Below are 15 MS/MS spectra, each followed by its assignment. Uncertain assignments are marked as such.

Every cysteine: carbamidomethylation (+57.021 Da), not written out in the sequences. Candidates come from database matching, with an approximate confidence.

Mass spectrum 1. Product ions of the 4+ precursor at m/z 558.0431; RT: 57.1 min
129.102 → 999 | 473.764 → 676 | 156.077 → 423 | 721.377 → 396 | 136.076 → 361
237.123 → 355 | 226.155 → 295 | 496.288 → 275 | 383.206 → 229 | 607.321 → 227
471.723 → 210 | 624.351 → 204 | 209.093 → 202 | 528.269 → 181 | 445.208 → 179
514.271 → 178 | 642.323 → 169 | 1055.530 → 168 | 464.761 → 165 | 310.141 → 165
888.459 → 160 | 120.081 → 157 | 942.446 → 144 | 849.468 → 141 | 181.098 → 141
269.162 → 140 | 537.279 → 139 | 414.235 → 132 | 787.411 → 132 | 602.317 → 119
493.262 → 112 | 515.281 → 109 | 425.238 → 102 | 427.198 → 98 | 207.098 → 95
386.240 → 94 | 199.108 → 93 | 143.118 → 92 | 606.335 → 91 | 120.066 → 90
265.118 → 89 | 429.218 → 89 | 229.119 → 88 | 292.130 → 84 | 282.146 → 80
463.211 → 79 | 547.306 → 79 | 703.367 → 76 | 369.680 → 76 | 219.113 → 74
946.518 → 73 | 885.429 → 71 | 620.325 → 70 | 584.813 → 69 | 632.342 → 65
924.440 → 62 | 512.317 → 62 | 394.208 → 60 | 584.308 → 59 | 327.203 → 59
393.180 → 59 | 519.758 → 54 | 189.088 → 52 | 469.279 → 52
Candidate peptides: {"DGKVHSNFGLIDPKTGKVEST": 0.99}
Modified residues: none; Protein's organism: Trichoplusia ni
Annotated peaks:
y1	120.066
Imm-F	120.081
y2-H2O	189.088
y2	207.098
int. PKT	327.203
b7²⁺	369.680
int. TGKV	386.240
int. GKVE	414.235
y8²⁺	425.238
b9-NH3²⁺	463.211
y9-H2O²⁺	464.761
b9²⁺	471.723
y9²⁺	473.764
int. PKTGK	512.317
b10-NH3²⁺	519.758
b10²⁺	528.269
b5	537.279
b11²⁺	584.813
y6-H2O	602.317
y6	620.325
b12²⁺	642.323
y7-H2O	703.367
y7	721.377
y8	849.468
b8	885.429
b9-H2O	924.440
b9	942.446
y9	946.518
b10	1055.530

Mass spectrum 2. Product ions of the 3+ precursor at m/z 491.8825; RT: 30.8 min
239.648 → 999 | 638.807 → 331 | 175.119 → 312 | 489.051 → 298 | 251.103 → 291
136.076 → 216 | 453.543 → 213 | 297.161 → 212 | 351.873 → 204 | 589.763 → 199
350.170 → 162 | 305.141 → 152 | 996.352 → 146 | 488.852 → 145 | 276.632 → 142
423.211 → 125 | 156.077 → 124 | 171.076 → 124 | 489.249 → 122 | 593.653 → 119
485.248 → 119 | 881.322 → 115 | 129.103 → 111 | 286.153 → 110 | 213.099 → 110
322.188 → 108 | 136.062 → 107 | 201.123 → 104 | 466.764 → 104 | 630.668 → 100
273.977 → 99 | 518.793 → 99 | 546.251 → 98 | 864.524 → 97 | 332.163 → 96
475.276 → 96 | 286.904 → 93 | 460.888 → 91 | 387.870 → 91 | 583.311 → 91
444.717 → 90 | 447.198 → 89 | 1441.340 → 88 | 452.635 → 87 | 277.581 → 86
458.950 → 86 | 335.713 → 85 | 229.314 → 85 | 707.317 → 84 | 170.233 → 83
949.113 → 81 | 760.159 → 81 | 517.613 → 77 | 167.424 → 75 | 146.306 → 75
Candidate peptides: {"DYSDREDDFRR": 0.90}
Modified residues: none; Protein's organism: Trichoplusia ni
Annotated peaks:
Imm-Y	136.076
y1	175.119
y3²⁺	239.648
a2	251.103
y4²⁺	297.161
y10³⁺	453.543
y8-NH3²⁺	546.251
y9-NH3²⁺	589.763
b7	881.322
b8	996.352

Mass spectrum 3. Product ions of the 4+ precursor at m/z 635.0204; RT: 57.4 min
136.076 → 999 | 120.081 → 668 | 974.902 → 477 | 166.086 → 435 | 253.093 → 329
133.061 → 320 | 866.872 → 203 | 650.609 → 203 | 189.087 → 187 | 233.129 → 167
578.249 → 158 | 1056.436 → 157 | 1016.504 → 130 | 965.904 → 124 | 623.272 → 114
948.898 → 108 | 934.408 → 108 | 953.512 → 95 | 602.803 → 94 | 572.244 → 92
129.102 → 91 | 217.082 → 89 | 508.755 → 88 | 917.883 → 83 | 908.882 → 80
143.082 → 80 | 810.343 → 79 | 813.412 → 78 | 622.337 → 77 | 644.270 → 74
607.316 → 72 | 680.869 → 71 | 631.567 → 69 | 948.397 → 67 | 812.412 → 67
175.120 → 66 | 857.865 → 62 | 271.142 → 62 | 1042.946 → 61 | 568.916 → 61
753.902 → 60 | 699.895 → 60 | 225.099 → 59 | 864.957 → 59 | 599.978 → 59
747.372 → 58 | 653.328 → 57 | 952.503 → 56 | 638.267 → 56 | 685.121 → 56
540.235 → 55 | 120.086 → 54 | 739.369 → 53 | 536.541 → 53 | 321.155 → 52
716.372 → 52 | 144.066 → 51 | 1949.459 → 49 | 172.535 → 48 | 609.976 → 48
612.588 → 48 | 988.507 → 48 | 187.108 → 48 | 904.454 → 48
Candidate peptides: {"DTPEDHSVHQSRDDQSNYPYF": 0.90}
Modified residues: none; Protein's organism: Trichoplusia ni
Annotated peaks:
Imm-F	120.081
Imm-Y	136.076
y1	166.086
int. SV	187.108
a2	189.087
b2	217.082
int. HS	225.099
int. DH	253.093
y10-NH3²⁺	644.270
b14²⁺	810.343
b16-H2O²⁺	908.882
b16²⁺	917.883
b17-H2O²⁺	965.904
b17²⁺	974.902
b18²⁺	1056.436

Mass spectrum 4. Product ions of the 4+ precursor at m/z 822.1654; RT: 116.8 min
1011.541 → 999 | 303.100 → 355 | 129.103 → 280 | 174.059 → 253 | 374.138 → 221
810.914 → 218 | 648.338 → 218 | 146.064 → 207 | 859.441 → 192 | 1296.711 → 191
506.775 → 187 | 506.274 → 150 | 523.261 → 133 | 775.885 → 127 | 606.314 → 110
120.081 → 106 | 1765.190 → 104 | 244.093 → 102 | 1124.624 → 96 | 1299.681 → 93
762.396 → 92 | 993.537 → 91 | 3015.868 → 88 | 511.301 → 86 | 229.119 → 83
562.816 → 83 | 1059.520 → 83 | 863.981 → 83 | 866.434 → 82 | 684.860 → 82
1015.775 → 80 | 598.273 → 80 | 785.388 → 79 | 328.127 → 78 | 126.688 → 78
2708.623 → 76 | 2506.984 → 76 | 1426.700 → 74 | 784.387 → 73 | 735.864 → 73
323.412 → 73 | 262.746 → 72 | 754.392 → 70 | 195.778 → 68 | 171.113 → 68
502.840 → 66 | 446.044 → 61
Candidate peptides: {"(+42.01)-MEAMDIQAVESKLSDVTVTAIPMSGKNIHK": 0.60, "another sequence or form": 0.40}
Annotated peaks:
y1-H2O	129.103
a1	146.064
int. AV	171.113
b1	174.059
int. DI	229.119
b2	303.100
b3	374.138
y9²⁺	506.274
y9²⁺ isotope	506.775
y4	511.301
y10²⁺	562.816
y9-H2O	993.537
y9	1011.541
y10	1124.624
y12	1296.711

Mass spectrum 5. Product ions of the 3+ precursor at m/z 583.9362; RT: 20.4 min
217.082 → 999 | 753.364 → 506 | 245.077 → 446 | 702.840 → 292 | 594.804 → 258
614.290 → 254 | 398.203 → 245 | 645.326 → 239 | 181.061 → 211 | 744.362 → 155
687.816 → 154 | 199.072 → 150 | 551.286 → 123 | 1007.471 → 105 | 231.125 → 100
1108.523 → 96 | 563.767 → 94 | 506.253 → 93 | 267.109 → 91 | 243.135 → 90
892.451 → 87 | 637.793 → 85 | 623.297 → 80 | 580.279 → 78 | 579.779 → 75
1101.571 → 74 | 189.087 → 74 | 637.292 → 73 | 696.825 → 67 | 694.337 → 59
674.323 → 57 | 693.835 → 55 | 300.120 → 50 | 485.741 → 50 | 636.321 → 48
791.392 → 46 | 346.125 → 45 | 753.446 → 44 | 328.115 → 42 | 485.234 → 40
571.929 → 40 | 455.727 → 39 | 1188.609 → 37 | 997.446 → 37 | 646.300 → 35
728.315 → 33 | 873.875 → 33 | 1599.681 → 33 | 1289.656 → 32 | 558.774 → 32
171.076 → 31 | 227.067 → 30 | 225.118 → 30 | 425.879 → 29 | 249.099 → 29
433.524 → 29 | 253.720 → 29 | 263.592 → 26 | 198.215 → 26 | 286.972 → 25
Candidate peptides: {"DETDTSSTGRSSKHEL": 0.90}
Modified residues: none; Protein's organism: Trichoplusia ni
Annotated peaks:
int. TS-H2O	171.076
int. TS	189.087
a2	217.082
b2-H2O	227.067
y2-H2O	243.135
b2	245.077
int. HE-H2O	249.099
int. HE	267.109
b3-H2O	328.115
b3	346.125
y3	398.203
y10²⁺	551.286
y11²⁺	594.804
y12-H2O²⁺	636.321
y12²⁺	645.326
y13-H2O²⁺	693.835
y13-H2O²⁺ isotope	694.337
y13²⁺	702.840
y14-H2O²⁺	744.362
y14²⁺	753.364
y10	1101.571
y12	1289.656

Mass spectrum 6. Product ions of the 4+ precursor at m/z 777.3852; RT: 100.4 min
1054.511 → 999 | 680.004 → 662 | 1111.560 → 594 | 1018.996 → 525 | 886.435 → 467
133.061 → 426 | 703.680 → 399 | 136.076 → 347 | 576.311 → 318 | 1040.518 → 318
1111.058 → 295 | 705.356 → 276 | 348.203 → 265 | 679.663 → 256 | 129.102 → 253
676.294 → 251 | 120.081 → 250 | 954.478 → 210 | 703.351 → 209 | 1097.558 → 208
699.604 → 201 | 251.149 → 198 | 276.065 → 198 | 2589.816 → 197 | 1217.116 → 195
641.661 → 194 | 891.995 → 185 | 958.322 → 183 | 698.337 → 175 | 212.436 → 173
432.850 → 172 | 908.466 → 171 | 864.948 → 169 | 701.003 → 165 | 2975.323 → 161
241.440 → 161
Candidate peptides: {"DCFTKAISREREFLPGEAIPIHIDEY": 0.60, "another sequence or form": 0.40}
Annotated peaks:
Imm-F	120.081
Imm-Y	136.076
b2	276.065
int. PIH	348.203
int. PIHID	576.311
y5	676.294
b17³⁺	679.663
b18³⁺	703.351
b18³⁺ isotope	703.680
int. PIHIDE	705.356
y7	886.435
b16²⁺	954.478
b17²⁺	1018.996
b18²⁺	1054.511
b19²⁺	1111.058
b19²⁺ isotope	1111.560

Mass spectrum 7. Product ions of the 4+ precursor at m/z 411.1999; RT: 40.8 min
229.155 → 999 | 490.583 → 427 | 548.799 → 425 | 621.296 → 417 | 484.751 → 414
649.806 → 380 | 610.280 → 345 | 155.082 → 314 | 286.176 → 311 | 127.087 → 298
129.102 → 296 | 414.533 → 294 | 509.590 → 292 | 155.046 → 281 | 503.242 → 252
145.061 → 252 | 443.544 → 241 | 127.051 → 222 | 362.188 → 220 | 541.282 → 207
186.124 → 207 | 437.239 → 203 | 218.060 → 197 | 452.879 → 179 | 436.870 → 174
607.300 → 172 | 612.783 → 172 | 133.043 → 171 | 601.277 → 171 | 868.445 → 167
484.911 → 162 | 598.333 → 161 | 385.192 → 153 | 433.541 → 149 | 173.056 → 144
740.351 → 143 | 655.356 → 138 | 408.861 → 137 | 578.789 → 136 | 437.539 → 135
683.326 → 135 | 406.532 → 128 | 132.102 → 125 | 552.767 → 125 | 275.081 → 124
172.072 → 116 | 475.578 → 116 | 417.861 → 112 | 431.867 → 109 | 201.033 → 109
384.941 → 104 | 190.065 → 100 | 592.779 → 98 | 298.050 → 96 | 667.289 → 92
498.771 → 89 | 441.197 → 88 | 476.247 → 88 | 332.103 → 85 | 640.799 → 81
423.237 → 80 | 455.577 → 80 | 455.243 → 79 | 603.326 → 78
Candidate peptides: {"DGCNVKYRPEHGPL": 0.99}
Modified residues: only the fixed ones; Protein's organism: Trichoplusia ni
Annotated peaks:
y1	132.102
Imm-C(cam)	133.043
a2	145.061
b2-H2O	155.046
b2	173.056
y2	229.155
y3	286.176
int. GCN	332.103
y4	423.237
y11³⁺	437.239
b11³⁺	452.879
y8²⁺	484.751
y12³⁺	490.583
y13³⁺	509.590
y9²⁺	548.799
y10²⁺	598.333
b10-H2O²⁺	601.277
b10²⁺	610.280
y11²⁺	655.356

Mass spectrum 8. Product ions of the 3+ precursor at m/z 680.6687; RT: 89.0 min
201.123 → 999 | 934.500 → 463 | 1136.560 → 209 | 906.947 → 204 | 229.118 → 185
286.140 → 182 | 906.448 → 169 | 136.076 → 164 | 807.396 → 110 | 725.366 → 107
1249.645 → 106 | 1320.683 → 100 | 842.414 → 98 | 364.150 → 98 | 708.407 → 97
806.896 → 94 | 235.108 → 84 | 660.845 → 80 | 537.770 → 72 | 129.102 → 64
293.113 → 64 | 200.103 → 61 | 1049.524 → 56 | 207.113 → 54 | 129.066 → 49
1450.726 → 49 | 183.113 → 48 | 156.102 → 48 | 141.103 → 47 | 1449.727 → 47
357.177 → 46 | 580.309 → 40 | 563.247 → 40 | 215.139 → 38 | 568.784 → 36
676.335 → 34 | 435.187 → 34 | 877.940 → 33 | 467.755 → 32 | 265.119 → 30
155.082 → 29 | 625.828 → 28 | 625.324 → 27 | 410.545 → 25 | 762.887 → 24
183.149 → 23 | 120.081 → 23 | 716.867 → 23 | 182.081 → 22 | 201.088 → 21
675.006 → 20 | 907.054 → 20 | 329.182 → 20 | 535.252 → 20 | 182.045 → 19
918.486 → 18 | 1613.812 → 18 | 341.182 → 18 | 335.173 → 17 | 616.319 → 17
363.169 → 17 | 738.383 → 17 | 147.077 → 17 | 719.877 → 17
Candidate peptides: {"DLGAAYEALSDPEKRELY": 0.99}
Modified residues: none; Protein's organism: Trichoplusia ni
Annotated peaks:
int. GA	129.066
Imm-Y	136.076
y1	182.081
int. GAA	200.103
int. EA	201.088
a2	201.123
int. AY-CO	207.113
b2	229.118
int. AY	235.108
int. YE-CO	265.119
b3	286.140
int. YE	293.113
a4	329.182
b4	357.177
int. GAAY	363.169
int. AYE	364.150
int. AAYE	435.187
y7²⁺	467.755
y9²⁺	568.784
y4	580.309
y10-H2O²⁺	616.319
y10²⁺	625.324
y10²⁺ isotope	625.828
y11²⁺	660.845
y5	708.407
y12²⁺	725.366
y13²⁺	806.896
y13²⁺ isotope	807.396
y14²⁺	842.414
y15²⁺	877.940
y16²⁺	906.448
y16²⁺ isotope	906.947
y7	934.500
y8	1049.524
y9	1136.560
y10	1249.645
y11	1320.683
y12	1449.727
y12 isotope	1450.726

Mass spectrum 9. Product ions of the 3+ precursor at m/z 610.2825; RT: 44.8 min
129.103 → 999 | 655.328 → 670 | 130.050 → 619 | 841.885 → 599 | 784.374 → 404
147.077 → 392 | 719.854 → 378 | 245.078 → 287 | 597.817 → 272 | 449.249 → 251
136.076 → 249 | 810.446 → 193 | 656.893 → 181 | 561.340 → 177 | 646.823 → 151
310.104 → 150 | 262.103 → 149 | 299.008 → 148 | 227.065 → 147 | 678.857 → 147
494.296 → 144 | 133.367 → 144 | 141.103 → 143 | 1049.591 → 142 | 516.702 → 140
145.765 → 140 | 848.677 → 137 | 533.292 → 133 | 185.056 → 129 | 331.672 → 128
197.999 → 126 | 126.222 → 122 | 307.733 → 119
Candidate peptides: {"DRRIDIQPAEDEEDQ": 0.99}
Modified residues: none; Protein's organism: Trichoplusia ni
Annotated peaks:
y1-NH3	130.050
y1	147.077
y2-NH3	245.078
y2	262.103
b7²⁺	449.249
b9²⁺	533.292
b10²⁺	597.817
b11-NH3²⁺	646.823
b11²⁺	655.328
b12²⁺	719.854
b13²⁺	784.374
b14²⁺	841.885

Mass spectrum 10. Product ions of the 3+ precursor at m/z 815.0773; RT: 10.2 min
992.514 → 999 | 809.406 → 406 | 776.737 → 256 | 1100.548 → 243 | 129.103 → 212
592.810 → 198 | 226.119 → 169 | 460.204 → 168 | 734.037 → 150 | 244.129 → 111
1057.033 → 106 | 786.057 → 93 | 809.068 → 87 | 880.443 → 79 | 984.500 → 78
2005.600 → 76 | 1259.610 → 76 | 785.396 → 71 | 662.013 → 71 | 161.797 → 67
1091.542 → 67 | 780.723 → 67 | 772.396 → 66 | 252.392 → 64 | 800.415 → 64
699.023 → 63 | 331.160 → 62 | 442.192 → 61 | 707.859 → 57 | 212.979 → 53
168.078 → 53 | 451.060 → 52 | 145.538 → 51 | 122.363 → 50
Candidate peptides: {"DKSEPKSEKTEHRSERAETKA": 0.90}
Modified residues: none; Protein's organism: Trichoplusia ni
Annotated peaks:
b2-H2O	226.119
b2	244.129
b3	331.160
b4-H2O	442.192
b4	460.204
y10²⁺	592.810
y12²⁺	707.859
y19³⁺	734.037
y20³⁺	776.737
prec-H2O³⁺	809.068
prec-NH3³⁺	809.406
y17²⁺	992.514
y18²⁺	1057.033
y19-H2O²⁺	1091.542
y19²⁺	1100.548
b11	1259.610

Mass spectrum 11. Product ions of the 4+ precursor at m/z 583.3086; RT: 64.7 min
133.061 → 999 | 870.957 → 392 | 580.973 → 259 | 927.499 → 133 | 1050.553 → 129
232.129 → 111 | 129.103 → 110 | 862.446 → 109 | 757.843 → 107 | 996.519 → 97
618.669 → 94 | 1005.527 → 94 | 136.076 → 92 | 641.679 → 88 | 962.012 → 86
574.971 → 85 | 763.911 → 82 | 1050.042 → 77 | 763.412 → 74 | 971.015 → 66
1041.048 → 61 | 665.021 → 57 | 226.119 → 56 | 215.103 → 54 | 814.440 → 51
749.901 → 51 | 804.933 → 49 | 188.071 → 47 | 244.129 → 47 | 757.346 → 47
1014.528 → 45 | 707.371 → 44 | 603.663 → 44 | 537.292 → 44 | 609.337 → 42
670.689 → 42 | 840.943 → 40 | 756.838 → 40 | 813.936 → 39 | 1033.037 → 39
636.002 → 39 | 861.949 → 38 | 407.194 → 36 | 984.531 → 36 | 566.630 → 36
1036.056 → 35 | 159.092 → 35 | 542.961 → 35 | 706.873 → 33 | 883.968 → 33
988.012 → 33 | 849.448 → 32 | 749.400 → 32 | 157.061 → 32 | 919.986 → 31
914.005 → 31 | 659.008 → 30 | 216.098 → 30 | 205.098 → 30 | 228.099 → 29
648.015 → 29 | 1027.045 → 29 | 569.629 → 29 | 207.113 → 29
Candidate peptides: {"DKYLNEKRDHLLTNLSSAVN": 0.99}
Modified residues: none; Protein's organism: Trichoplusia ni
Annotated peaks:
y1	133.061
Imm-Y	136.076
y2-NH3	215.103
int. TN	216.098
b2-H2O	226.119
y2	232.129
b2	244.129
b3	407.194
int. KRDH	537.292
b13³⁺	542.961
b14³⁺	580.973
b15³⁺	618.669
b11²⁺	706.873
b11²⁺ isotope	707.371
b12²⁺	763.412
b12²⁺ isotope	763.911
b13-H2O²⁺	804.933
b13²⁺	813.936
b13²⁺ isotope	814.440
b14-H2O²⁺	861.949
b14-NH3²⁺	862.446
b14²⁺	870.957
b15²⁺	927.499
b16-H2O²⁺	962.012
b16²⁺	971.015
b17-H2O²⁺	1005.527
b17²⁺	1014.528
b18-H2O²⁺	1041.048
b18²⁺	1050.042

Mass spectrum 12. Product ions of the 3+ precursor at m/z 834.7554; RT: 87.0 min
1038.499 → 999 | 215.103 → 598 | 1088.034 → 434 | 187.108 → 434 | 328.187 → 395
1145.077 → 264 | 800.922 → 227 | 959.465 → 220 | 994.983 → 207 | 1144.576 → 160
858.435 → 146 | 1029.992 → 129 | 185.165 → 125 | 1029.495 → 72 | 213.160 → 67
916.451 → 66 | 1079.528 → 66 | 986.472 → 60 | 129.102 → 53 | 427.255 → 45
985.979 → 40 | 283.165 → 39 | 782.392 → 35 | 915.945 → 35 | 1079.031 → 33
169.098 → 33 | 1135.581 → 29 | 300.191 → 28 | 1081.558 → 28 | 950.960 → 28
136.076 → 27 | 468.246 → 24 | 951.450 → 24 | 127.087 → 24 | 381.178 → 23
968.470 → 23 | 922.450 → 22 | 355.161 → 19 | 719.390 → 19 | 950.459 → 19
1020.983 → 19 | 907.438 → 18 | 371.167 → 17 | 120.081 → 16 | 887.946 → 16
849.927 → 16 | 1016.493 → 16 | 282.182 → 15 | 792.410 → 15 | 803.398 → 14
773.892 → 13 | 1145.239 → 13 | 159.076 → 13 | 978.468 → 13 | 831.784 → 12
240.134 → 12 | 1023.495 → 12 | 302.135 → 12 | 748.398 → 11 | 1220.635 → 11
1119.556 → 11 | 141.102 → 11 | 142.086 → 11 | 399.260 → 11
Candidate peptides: {"DVLVSASDDYSLRLWGPRTHQS": 0.99}
Modified residues: none; Protein's organism: Trichoplusia ni
Annotated peaks:
Imm-Y	136.076
int. SA	159.076
int. VL-CO	185.165
a2	187.108
int. VL	213.160
b2	215.103
a3	300.191
b3	328.187
y3	371.167
a4	399.260
b4	427.255
y12²⁺	719.390
y7	782.392
y13-NH3²⁺	792.410
y13²⁺	800.922
y14-NH3²⁺	849.927
y14²⁺	858.435
y15-NH3²⁺	907.438
y15²⁺	915.945
y15²⁺ isotope	916.451
y8-H2O	950.459
y16-NH3²⁺	950.960
y8-NH3	951.450
y16²⁺	959.465
y8	968.470
y17-H2O²⁺	985.979
y17-NH3²⁺	986.472
y17²⁺	994.983
y18-H2O²⁺	1029.495
y18-NH3²⁺	1029.992
y18²⁺	1038.499
y19-H2O²⁺	1079.031
y19-NH3²⁺	1079.528
y9	1081.558
y19²⁺	1088.034
y20²⁺	1144.576
y20²⁺ isotope	1145.077
y10-NH3	1220.635

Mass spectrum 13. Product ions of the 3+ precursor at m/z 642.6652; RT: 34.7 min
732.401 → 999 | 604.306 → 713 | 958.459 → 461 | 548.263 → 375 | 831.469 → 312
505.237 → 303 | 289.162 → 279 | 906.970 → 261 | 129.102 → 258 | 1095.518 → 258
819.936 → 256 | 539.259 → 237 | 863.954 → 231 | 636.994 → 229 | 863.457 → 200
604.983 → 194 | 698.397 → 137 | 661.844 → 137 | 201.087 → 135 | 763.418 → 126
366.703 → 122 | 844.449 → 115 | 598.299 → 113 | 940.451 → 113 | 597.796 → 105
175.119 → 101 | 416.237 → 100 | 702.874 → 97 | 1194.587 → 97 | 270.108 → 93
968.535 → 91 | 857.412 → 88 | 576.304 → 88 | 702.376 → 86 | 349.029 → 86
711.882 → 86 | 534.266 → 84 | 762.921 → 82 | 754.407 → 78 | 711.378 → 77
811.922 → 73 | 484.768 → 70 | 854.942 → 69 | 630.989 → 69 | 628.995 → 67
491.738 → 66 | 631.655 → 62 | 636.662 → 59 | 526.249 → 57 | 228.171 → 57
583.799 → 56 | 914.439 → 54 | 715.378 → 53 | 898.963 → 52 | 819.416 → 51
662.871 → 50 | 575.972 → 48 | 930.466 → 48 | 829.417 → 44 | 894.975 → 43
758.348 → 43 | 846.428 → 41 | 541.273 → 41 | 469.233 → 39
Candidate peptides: {"(+42.01)-ASSNEARVTHVKVSENR": 0.99}
Modified residues: acetylation on the N-terminus; Protein's organism: Trichoplusia ni
Annotated peaks:
y1	175.119
b2	201.087
int. VK	228.171
b3-H2O	270.108
y2	289.162
y6²⁺	366.703
y7²⁺	416.237
y8²⁺	484.768
y4	505.237
b10-H2O²⁺	539.259
b10²⁺	548.263
y15³⁺	575.972
y15³⁺ isotope	576.304
b11²⁺	597.796
b11²⁺ isotope	598.299
y5	604.306
y16³⁺	604.983
prec-H2O³⁺	636.662
prec-NH3³⁺	636.994
b12²⁺	661.844
y11²⁺	662.871
y12²⁺	698.397
b13-H2O²⁺	702.376
b13-H2O²⁺ isotope	702.874
b13²⁺	711.378
b13²⁺ isotope	711.882
y6-NH3	715.378
y6	732.401
y13-NH3²⁺	754.407
b7	758.348
y13²⁺	762.921
y13²⁺ isotope	763.418
b15²⁺	819.416
y14²⁺	819.936
a8	829.417
y7	831.469
y15-NH3²⁺	854.942
b8	857.412
y15²⁺	863.457
y15²⁺ isotope	863.954
y16²⁺	906.970
a9	930.466
b9-H2O	940.451
b9	958.459
y8	968.535
b10	1095.518
b11	1194.587

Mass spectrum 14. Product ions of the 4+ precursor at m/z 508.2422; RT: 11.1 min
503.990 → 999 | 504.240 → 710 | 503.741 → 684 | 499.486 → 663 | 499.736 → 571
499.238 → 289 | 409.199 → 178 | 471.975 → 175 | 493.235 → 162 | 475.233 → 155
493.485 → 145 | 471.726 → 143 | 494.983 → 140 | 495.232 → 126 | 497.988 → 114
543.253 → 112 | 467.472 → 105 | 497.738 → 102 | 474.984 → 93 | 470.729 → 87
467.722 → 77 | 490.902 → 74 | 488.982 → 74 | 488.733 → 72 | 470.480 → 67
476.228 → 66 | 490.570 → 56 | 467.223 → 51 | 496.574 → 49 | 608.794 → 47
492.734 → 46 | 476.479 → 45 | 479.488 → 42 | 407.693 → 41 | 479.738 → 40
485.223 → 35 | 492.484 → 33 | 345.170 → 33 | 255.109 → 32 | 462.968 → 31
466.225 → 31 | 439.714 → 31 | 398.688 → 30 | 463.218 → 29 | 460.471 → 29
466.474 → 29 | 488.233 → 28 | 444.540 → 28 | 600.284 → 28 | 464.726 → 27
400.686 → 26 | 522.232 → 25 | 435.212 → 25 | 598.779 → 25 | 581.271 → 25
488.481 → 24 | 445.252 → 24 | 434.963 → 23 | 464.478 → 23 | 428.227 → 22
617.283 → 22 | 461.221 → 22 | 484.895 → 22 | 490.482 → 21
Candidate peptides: {"DRVGDRDRNENRDREQ": 0.90}
Modified residues: none; Protein's organism: Trichoplusia ni
Annotated peaks:
b2-NH3	255.109
b7-H2O²⁺	398.688
y6-NH3²⁺	400.686
b7²⁺	407.693
y6²⁺	409.199
b4	428.227
y10³⁺	444.540
y15⁴⁺	479.488
y15⁴⁺ isotope	479.738
y11³⁺	496.574
prec-H2O⁴⁺	503.741
prec-NH3⁴⁺	503.990
prec-NH3⁴⁺ isotope	504.240
y8-NH3²⁺	522.232
b5	543.253
b10-NH3²⁺	598.779
y9-NH3²⁺	600.284
y9²⁺	608.794

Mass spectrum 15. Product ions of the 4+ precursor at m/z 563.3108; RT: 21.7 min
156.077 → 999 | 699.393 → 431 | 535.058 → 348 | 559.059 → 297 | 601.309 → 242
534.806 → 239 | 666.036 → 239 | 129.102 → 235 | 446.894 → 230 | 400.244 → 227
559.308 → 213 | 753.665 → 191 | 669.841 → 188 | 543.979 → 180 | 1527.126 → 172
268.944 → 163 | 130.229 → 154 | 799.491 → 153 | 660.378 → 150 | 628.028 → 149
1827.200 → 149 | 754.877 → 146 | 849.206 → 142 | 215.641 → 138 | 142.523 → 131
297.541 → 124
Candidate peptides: {"DLRTGKKIHSVKEHTHQVH": 0.90}
Modified residues: none; Protein's organism: Trichoplusia ni
Annotated peaks:
y1	156.077
b7²⁺	400.244
y11³⁺	446.894
b14³⁺	543.979
prec-NH3⁴⁺	559.059
prec-NH3⁴⁺ isotope	559.308
y10²⁺	601.309
b17³⁺	666.036
y11²⁺	669.841
b7	799.491

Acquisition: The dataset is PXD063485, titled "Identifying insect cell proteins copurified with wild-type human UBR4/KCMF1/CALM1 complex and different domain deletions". Organism: Trichoplusia ni. Human UBR4/KCMF1/CALM1 E4 ubiquitin ligase complexes (wild type and deletions of the KCMF1 ZZ-DZB domain, the UBR4 BS2 domain or the UBR4 UBL domain) were purified from insect cells. LC-MS identified insect proteins that copurify with the complexes, looking for proteins lost on domain deletion. Digests with three proteases were used to map the native N-termini of the copurified proteins. Each run is a combined search result covering several complex variants. Sample conditions: strain: High Five cells; material: purified recombinant human UBR4/KCMF1/CALM1 complex with copurified insect proteins; extract: HisTrap affinity and size-exclusion purification. Enzymatic digestion was performed using Asp-N. Which instrument and fragmentation? Orbitrap Exploris 480 and HCD.